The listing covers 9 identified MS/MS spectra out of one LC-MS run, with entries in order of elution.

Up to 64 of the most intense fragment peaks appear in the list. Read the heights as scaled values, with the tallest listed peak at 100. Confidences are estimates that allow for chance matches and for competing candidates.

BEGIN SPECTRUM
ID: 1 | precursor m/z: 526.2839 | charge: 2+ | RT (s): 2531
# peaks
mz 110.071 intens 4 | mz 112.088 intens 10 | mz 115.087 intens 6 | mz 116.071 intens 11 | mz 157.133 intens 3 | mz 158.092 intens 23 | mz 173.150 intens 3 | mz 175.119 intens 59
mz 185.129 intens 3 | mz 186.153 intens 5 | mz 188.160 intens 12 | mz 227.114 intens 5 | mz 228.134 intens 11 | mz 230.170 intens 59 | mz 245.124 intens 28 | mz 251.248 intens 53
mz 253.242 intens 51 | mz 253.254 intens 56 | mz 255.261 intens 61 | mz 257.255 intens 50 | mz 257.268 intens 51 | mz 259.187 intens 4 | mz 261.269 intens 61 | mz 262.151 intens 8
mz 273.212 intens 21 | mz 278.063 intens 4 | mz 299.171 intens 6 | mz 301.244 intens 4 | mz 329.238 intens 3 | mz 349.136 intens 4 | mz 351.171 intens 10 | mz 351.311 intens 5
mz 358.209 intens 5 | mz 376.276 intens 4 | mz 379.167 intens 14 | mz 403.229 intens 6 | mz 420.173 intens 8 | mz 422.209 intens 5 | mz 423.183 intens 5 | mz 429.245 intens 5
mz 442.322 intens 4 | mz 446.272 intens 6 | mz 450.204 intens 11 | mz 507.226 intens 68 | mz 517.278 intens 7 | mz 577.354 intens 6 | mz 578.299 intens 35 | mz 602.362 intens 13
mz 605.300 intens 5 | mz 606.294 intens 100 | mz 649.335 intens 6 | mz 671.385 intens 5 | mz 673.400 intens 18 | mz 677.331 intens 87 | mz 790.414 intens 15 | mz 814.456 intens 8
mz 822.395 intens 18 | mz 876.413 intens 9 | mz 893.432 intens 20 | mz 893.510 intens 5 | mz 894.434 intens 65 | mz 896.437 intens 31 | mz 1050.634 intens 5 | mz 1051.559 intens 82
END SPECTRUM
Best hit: [+229.1629]-C[+45.9877]AGVALSR
Confidence: probable, 90%
Annotated peaks: immonium R-17 = 112.09, y1-17 = 158.09, y1 = 175.12, int(AGV) = 228.13, cleaved tag = 230.17, y2-17 = 245.12, y2 = 262.15, int(AGVA) = 299.17, a1 = 351.17, y3-17 = 358.21, b1 = 379.17, a2 = 422.21, y4-17 = 429.25, y4 = 446.27, b2 = 450.20, b3 = 507.23, precursor-18(2+) = 517.28, a4 = 578.30, y6 = 602.36, b4 = 606.29, a5 = 649.34, y7 = 673.40, b5 = 677.33, b6 = 790.41, precursor = 1051.56

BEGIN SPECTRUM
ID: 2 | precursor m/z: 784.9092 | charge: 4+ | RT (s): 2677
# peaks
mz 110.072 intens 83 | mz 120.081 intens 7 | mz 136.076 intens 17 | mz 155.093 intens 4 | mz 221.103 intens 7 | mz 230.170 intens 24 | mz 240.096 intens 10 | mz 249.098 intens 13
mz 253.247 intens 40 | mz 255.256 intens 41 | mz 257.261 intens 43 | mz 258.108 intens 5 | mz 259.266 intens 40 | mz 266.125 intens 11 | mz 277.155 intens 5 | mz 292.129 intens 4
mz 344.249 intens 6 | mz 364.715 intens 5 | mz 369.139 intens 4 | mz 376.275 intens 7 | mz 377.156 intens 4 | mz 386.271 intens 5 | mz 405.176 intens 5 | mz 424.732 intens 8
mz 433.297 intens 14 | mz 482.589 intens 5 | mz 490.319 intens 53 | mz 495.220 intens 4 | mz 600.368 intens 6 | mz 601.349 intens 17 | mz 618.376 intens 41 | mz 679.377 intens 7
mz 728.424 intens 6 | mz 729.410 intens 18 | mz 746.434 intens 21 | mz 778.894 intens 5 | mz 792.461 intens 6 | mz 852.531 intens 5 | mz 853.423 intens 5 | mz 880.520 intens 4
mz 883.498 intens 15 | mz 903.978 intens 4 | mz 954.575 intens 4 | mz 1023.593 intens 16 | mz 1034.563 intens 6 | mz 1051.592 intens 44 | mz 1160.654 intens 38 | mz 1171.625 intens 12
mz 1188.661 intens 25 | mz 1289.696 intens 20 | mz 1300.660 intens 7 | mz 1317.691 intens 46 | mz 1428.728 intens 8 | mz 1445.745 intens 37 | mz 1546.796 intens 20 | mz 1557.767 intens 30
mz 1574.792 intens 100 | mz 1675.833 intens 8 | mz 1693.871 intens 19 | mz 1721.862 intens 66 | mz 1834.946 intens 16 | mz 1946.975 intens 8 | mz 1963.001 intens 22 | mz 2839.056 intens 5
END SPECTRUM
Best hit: [TMT6plex]-RFYLAGNHEQEFLQYQHQQGGK[TMT6plex]
Confidence: confident, 99%
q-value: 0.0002
Order not fixed by the main ion series: F2-A5, G6-N7, Y15-Q16
Annotated peaks: immonium H = 110.07, immonium F = 120.08, immonium Y = 136.08, cleaved tag = 230.17, int(EQ-18) = 240.10, int(EQ) = 258.11, int(QH) = 266.13, int(YL) = 277.16, int(QY) = 292.13, y1 = 376.28, b1 = 386.27, int(QEF) = 405.18, y2 = 433.30, b10(3+) = 482.59, y3 = 490.32, y4-18 = 600.37, y4-17 = 601.35, y4 = 618.38, b3-17 = 679.38, y5-17 = 729.41, y5 = 746.43, b11-18(2+) = 778.89, b4-17 = 792.46, a5 = 852.53, b5 = 880.52, y6 = 883.50, a7 = 1023.59, b7-17 = 1034.56, b7 = 1051.59, a8 = 1160.65, b8-17 = 1171.63, b8 = 1188.66, a9 = 1289.70, b9-17 = 1300.66, b9 = 1317.69, b10-17 = 1428.73, b10 = 1445.75, a11 = 1546.80, b11-17 = 1557.77, b11 = 1574.79, a12 = 1693.87, b12 = 1721.86, b13 = 1834.95, b14 = 1963.00

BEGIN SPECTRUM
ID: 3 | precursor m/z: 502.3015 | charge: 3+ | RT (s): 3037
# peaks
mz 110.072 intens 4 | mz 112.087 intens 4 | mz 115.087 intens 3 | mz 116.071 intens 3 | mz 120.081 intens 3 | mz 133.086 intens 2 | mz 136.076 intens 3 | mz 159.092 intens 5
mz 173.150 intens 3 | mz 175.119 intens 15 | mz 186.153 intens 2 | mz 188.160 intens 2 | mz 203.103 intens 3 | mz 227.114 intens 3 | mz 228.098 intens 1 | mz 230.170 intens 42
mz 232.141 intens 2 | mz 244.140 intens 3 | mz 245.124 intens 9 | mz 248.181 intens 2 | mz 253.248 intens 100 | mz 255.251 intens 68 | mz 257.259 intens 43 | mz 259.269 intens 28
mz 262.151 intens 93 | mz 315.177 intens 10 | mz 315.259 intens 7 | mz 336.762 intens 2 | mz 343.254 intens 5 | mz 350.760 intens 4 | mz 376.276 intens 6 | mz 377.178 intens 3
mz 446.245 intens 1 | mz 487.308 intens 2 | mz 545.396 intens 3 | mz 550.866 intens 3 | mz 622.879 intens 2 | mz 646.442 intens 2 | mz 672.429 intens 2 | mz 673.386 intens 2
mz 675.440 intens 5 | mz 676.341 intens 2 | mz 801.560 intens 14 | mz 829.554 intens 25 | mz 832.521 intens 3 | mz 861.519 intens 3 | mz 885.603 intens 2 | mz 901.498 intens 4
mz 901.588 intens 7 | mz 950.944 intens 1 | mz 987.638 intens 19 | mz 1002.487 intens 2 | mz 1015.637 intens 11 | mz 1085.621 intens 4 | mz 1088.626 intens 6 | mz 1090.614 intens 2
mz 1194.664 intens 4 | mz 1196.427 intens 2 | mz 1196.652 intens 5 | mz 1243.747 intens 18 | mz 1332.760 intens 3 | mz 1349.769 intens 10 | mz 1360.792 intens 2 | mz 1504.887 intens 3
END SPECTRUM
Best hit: [TMT6plex]-IK[TMT6plex]EWLDSR
Confidence: confident, 99%
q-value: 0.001
Protein's organism: Pisum sativum
Order not fixed by the main ion series: none
Annotated peaks: immonium R-17 = 112.09, immonium W = 159.09, y1 = 175.12, cleaved tag = 230.17, y2-18 = 244.14, y2-17 = 245.12, y2 = 262.15, a1 = 315.26, b1 = 343.25, b2(2+) = 350.76, y3 = 377.18, int(K[TMT6plex]EW) = 673.39, y5 = 676.34, a3 = 801.56, b3 = 829.55, a4 = 987.64, b4 = 1015.64, b6 = 1243.75, precursor = 1504.89

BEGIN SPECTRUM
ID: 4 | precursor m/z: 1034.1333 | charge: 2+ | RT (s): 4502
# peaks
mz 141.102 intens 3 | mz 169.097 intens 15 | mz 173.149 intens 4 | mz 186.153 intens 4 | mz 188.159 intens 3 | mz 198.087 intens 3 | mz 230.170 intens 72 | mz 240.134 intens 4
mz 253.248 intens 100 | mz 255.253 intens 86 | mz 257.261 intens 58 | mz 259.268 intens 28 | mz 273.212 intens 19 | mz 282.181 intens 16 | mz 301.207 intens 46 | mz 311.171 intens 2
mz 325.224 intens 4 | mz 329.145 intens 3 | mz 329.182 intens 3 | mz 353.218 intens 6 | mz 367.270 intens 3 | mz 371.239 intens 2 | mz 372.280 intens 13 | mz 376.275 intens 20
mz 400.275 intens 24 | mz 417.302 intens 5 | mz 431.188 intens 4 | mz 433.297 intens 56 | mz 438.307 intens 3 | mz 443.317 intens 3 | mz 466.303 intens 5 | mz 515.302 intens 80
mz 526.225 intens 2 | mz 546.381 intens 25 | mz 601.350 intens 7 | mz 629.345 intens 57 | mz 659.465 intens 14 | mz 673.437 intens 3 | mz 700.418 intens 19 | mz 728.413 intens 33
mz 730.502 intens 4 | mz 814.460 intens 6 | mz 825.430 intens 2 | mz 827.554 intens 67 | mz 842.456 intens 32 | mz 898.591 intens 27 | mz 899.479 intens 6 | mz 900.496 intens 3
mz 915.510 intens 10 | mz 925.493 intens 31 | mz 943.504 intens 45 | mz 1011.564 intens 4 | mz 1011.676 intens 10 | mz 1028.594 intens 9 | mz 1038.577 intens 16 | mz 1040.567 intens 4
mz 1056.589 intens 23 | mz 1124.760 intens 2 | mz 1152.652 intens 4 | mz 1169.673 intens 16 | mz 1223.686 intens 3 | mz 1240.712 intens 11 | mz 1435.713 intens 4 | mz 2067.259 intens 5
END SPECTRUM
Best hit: [TMT6plex]-AVDNVNTIIAPALIGK[TMT6plex]
Confidence: confident, 99%
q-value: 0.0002
Protein's organism: Pisum sativum
Order not fixed by the main ion series: none
Annotated peaks: int(AP-28) = 141.10, int(AP) = 169.10, cleaved tag = 230.17, int(APA) = 240.13, a1 = 273.21, int(IAP) = 282.18, b1 = 301.21, int(NTI-18) = 311.17, int(VDN) = 329.15, int(NTI) = 329.18, int(IAPA) = 353.22, a2 = 372.28, y1 = 376.28, b2 = 400.28, y2 = 433.30, b3 = 515.30, y3 = 546.38, a4 = 601.35, b4 = 629.35, y4 = 659.47, a5 = 700.42, b5 = 728.41, y5 = 730.50, a6 = 814.46, b6-17 = 825.43, y6 = 827.55, b6 = 842.46, y7 = 898.59, a7 = 915.51, b7-18 = 925.49, b7 = 943.50, y8 = 1011.68, a8 = 1028.59, b8-18 = 1038.58, b8 = 1056.59, y9 = 1124.76, b9-17 = 1152.65, b9 = 1169.67, b10-17 = 1223.69, b10 = 1240.71, precursor = 2067.26

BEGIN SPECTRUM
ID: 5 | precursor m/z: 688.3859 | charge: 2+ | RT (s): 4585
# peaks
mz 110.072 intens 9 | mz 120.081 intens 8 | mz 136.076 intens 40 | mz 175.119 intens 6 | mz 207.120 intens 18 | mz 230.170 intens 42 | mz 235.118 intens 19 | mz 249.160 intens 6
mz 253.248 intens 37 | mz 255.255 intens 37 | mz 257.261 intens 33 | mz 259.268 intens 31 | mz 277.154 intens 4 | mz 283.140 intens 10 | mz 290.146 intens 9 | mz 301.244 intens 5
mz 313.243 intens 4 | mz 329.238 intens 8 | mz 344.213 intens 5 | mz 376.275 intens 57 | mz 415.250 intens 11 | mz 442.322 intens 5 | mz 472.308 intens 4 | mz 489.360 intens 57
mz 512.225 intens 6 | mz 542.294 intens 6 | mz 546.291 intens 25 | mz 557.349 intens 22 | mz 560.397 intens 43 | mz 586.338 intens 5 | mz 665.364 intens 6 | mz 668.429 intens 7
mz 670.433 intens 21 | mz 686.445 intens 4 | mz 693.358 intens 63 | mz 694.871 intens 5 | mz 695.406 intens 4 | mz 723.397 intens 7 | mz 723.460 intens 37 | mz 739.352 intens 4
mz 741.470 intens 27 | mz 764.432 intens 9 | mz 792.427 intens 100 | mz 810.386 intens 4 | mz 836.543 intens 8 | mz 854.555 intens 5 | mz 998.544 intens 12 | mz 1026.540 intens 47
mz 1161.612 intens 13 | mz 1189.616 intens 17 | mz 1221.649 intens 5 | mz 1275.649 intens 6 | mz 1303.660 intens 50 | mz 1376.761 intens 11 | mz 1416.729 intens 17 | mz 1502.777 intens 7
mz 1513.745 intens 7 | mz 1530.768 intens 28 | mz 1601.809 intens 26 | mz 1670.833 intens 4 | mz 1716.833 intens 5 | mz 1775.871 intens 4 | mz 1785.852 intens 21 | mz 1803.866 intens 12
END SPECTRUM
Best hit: [TMT6plex]-VLMLVWDDR
Confidence: probable, 90%
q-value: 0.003
Order not fixed by the main ion series: M3-L4, V5-D7
Annotated peaks: y1 = 175.12, cleaved tag = 230.17, y2 = 290.15, a1 = 301.24, b1 = 329.24, b2 = 442.32, b4-18 = 668.43, b4 = 686.45

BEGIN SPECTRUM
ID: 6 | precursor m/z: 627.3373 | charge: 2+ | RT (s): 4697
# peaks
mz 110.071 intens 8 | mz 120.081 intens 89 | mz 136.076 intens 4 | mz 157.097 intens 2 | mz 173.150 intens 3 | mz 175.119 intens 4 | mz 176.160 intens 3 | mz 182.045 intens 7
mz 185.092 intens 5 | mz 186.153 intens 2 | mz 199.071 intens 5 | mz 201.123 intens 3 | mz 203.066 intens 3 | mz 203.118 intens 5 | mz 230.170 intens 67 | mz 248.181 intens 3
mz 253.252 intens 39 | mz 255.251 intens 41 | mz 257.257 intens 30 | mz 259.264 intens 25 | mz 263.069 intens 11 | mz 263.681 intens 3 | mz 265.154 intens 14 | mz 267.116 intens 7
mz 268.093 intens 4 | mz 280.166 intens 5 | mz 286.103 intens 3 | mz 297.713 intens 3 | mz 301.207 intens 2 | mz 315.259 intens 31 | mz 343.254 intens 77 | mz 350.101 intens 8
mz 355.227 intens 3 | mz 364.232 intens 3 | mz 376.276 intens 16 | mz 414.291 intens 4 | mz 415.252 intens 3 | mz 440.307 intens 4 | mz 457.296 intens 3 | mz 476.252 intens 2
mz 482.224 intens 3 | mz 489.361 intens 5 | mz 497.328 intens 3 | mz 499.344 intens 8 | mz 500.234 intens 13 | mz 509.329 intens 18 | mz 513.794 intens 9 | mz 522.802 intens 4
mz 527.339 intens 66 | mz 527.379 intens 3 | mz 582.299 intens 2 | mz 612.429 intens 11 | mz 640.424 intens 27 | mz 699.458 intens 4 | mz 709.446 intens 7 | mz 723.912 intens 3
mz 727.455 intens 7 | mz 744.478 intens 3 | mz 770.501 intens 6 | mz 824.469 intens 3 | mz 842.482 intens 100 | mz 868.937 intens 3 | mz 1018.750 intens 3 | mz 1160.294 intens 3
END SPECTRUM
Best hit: [TMT6plex]-LPSLSDM[Oxidation]FV
Confidence: confident, 99%
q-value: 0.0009
Protein's organism: Pisum sativum
Order not fixed by the main ion series: F8-V9
Annotated peaks: immonium F = 120.08, int(PS-28) = 157.10, int(PS) = 185.09, int(SL) = 201.12, int(SD) = 203.07, cleaved tag = 230.17, int(DM[Oxidation]) = 263.07, y2 = 265.15, a1 = 315.26, b1 = 343.25, int(SDM[Oxidation]) = 350.10, b2 = 440.31, a3 = 499.34, int(PSLSD) = 500.23, b3-18 = 509.33, b3 = 527.34, a4 = 612.43, b4 = 640.42, a5 = 699.46, b5-18 = 709.45, b5 = 727.46, b6-18 = 824.47, b6 = 842.48

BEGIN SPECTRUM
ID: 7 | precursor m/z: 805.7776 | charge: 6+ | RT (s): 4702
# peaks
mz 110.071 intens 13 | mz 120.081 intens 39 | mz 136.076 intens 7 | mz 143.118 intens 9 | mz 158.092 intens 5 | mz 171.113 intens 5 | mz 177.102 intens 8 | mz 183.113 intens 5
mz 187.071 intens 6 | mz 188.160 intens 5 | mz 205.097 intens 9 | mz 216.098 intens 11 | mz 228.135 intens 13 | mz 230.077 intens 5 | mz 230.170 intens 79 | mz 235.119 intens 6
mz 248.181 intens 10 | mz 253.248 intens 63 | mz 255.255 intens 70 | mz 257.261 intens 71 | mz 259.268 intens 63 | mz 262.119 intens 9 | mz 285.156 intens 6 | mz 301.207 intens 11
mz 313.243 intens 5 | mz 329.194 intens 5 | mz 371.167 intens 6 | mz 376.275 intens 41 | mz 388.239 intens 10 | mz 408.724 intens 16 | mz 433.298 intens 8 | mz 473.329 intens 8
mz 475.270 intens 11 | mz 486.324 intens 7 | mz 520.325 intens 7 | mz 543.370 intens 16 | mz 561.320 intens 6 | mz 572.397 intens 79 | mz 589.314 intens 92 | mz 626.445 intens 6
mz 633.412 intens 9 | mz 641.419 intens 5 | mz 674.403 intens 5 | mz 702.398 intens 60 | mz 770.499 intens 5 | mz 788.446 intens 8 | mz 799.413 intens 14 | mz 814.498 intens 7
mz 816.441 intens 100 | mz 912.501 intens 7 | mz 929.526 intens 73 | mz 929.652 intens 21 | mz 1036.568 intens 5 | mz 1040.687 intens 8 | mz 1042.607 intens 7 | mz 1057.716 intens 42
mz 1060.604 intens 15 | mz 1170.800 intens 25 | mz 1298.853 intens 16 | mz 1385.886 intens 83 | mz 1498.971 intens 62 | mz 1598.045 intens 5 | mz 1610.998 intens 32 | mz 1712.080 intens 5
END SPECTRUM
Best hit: [TMT6plex]-ASSNLNLLGFGINAENNQRNFLAGEEDNVISQIQK[TMT6plex]PVK[TMT6plex]
Confidence: probable, 90%
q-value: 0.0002
Order not fixed by the main ion series: G9-D27, P36-V37
Annotated peaks: immonium F = 120.08, int(LG-28) = 143.12, int(LG) = 171.11, int(GF-28) = 177.10, int(GE) = 187.07, int(GF) = 205.10, int(SQ) = 216.10, int(NL) = 228.14, int(DN) = 230.08, cleaved tag = 230.17, int(NF) = 262.12, int(GIN) = 285.16, b1 = 301.21, y1 = 376.28, b2 = 388.24, b3 = 475.27, int(QK[TMT6plex]) = 486.32, a4 = 561.32, y3 = 572.40, b4 = 589.31, y7-17(2+) = 641.42, a5 = 674.40, b5 = 702.40, a6 = 788.45, b6-17 = 799.41, b6 = 816.44, b7-17 = 912.50, b7 = 929.53, y4 = 929.65, y5-17 = 1040.69, b8 = 1042.61, y5 = 1057.72, y6 = 1170.80, y7 = 1298.85, y8 = 1385.89, y9 = 1498.97, y10 = 1598.05, y11 = 1712.08

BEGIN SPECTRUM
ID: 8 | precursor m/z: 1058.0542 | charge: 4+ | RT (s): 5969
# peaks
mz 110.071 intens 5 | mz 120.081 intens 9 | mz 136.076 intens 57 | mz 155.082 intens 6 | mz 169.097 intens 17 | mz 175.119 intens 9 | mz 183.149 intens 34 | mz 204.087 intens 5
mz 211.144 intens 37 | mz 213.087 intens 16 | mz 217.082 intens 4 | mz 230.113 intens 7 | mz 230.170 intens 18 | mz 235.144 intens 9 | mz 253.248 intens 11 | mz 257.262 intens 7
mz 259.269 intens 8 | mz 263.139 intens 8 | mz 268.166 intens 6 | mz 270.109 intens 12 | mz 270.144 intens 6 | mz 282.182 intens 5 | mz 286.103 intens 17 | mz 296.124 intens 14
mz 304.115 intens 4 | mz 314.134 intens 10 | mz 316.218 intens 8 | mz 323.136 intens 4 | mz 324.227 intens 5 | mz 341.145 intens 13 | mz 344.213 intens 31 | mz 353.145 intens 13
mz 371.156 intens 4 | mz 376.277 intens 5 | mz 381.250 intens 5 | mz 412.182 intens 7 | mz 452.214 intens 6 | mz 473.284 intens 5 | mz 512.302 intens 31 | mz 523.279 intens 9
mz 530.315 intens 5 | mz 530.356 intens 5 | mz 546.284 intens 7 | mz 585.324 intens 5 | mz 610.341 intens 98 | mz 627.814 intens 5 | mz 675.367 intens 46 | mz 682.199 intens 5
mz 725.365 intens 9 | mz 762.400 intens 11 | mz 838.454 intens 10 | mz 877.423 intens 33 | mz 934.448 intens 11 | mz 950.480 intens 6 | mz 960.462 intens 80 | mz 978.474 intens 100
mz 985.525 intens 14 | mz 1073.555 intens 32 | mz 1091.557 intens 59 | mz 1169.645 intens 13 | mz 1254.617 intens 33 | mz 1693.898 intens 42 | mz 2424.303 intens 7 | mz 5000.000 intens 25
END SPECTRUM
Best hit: [TMT6plex]-NPAYSDTLYVAPLIGPDTVSTMPDQALLAFIDHGAVAR
Confidence: probable, 90%
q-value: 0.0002
Protein's organism: Pisum sativum
Order not fixed by the main ion series: P2-A3, V10-M22, P23-L27, L28-A29, G34-A37
Annotated peaks: immonium H = 110.07, immonium F = 120.08, immonium Y = 136.08, int(GP) = 155.08, int(PA) = 169.10, y1 = 175.12, int(PL-28) = 183.15, int(PL) = 211.14, int(PD) = 213.09, int(DT) = 217.08, cleaved tag = 230.17, int(YV-28) = 235.14, int(YV) = 263.14, int(VAP) = 268.17, int(GPD) = 270.11, int(APL) = 282.18, int(SDT-18) = 286.10, int(PDT-18) = 296.12, int(SDT) = 304.12, int(PDT) = 314.13, a1 = 316.22, int(PLI) = 324.23, int(PDQ) = 341.15, b1 = 344.21, int(GPDT) = 371.16, int(VAPL) = 381.25, int(PDQA) = 412.18, y5 = 473.28, b3 = 512.30, y11(2+) = 585.32, y6 = 610.34, b4 = 675.37, y7 = 725.37, b5 = 762.40, y8 = 838.45, b6 = 877.42, a7 = 950.48, b7-18 = 960.46, b7 = 978.47, y9 = 985.53, b8-18 = 1073.56, b8 = 1091.56, y11 = 1169.65, b9 = 1254.62, y16 = 1693.90

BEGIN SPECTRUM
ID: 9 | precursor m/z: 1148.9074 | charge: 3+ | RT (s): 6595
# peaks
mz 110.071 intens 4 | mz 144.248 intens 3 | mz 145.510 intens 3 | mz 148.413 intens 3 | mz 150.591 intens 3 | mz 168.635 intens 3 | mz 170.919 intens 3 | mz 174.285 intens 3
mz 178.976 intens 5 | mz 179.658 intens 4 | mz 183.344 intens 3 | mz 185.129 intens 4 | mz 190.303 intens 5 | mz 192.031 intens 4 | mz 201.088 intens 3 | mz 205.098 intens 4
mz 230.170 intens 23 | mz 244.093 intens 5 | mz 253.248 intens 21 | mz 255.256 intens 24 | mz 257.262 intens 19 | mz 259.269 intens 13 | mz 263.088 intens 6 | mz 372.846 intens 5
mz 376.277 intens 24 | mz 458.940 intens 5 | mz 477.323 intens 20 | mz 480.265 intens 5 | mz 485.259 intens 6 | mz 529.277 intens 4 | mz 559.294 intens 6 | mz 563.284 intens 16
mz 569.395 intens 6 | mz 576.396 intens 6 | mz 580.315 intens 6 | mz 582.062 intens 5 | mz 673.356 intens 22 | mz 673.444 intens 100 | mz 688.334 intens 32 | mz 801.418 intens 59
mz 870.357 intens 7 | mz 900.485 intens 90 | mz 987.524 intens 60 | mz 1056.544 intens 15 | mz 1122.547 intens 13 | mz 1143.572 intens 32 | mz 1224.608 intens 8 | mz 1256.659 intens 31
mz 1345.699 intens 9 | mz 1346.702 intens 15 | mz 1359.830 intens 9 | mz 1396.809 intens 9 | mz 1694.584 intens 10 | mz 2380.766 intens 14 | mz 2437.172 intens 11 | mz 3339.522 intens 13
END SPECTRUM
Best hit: [+229.1629]-EAEELVSSSLAC[+45.9877]LAESTLLTGC[+45.9877]QDPVTK[+229.1629]
Confidence: probable, 90%
Protein's organism: Pisum sativum
Annotated peaks: int(LA) = 185.13, int(AE) = 201.09, cleaved tag = 230.17, int(QD) = 244.09, int(C[+45.9877]L) = 263.09, y1 = 376.28, y2 = 477.32, b3 = 559.29, y3 = 576.40, y4 = 673.44, b4 = 688.33, b5 = 801.42, b6 = 900.49, b7 = 987.52, b8-18 = 1056.54, y8 = 1122.55, b9-18 = 1143.57, b10-18 = 1256.66, b11 = 1345.70

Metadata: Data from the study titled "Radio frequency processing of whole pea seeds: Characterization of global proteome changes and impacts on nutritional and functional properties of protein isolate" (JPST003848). Organism of origin: Lathyrus oleraceus subsp. oleraceus. The protease used was trypsin. Measurements were performed with Q Exactive as the instrument.